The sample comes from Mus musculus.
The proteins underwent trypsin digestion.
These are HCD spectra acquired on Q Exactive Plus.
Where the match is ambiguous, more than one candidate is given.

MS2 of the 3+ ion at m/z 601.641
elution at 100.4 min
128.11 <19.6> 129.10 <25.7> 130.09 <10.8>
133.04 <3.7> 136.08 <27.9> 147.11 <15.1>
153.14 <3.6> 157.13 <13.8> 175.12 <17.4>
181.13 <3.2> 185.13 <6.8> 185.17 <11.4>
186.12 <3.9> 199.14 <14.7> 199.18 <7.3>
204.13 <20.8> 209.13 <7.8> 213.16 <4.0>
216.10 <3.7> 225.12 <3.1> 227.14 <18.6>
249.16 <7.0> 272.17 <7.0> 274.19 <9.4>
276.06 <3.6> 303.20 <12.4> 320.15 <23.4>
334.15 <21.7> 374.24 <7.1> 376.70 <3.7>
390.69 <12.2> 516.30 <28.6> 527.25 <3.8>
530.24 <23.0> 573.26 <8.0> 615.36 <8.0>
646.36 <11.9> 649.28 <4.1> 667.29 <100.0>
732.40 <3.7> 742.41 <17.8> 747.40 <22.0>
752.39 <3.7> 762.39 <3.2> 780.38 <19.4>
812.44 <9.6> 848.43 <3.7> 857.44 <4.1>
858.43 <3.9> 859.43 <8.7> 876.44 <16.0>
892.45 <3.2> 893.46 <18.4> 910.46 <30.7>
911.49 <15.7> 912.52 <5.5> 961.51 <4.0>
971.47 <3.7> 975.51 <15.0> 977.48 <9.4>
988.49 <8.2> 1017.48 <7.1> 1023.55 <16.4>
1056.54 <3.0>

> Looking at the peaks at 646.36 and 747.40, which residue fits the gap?
Gap of 101.04 observed, consistent with residue mass 101.05 for threonine (T).

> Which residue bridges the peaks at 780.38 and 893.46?
It works out to 113.08, which fits leucine or isoleucine (L/I) (residue mass 113.08).

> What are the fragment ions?
y1 = 147.11, y2 = 204.13, y3 = 303.20, y4 = 374.24, y7 = 646.36, y8 = 747.40, y9 = 910.46, y10 = 1023.55, b4 = 530.24, b5 = 667.29, b5 2+ = 334.15, b6 = 780.38, b6 2+ = 390.69, b7 = 893.46, b8 = 1056.54, y1-H2O = 129.10, y1-NH3 = 130.09, y2-H2O = 186.12, y9-H2O = 892.45, b5-H2O = 649.28, b7-NH3 = 876.44, a6 = 752.39, internal NT = 216.10, immonium Y = 136.08

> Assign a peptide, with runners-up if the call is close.
[Gln->pyro-Glu]-QRFDHILYTGNTAVGK
How sure: highly likely

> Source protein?
Aldehyde dehydrogenase family 3 member A2 (Aldh3a2, P47740), residues 176 to 191; the same sequence is also encoded elsewhere (other genes: 2).

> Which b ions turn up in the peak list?
b4, b5, b6, b7 and b8.

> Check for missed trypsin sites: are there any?
The peptide has 1, after R2.